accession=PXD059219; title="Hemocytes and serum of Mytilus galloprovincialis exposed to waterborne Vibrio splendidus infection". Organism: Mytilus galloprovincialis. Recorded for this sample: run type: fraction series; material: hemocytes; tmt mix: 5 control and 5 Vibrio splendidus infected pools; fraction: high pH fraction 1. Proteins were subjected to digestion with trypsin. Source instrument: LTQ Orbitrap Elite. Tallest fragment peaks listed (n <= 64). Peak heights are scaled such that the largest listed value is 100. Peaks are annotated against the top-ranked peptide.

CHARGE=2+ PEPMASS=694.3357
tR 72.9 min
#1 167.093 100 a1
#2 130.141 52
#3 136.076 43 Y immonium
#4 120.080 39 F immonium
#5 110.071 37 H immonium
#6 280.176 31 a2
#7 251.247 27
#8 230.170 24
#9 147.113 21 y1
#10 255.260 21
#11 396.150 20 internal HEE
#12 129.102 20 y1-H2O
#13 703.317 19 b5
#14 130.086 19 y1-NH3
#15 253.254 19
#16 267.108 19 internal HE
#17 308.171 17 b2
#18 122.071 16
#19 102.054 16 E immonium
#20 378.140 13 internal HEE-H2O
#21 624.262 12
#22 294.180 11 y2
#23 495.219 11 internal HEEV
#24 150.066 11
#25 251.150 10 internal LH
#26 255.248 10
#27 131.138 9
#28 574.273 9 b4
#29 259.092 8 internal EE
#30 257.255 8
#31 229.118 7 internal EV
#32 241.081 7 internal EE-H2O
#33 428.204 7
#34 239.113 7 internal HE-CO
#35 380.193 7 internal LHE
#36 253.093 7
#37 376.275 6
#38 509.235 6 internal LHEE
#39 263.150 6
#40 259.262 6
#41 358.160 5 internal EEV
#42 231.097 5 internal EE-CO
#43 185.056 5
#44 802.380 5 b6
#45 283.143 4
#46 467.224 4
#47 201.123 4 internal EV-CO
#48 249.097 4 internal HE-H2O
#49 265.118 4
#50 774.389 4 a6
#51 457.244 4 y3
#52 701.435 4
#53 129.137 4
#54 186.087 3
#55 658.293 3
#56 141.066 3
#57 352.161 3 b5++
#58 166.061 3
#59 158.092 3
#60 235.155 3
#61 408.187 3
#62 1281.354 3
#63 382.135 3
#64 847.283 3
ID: H(cam)LHEEVEYFK
Match confidence: speculative
Next best: HLH(cam)EEVEYFK - speculative; (cam)-HLHEEVEYFK - speculative
Observed mass: 1386.657 Da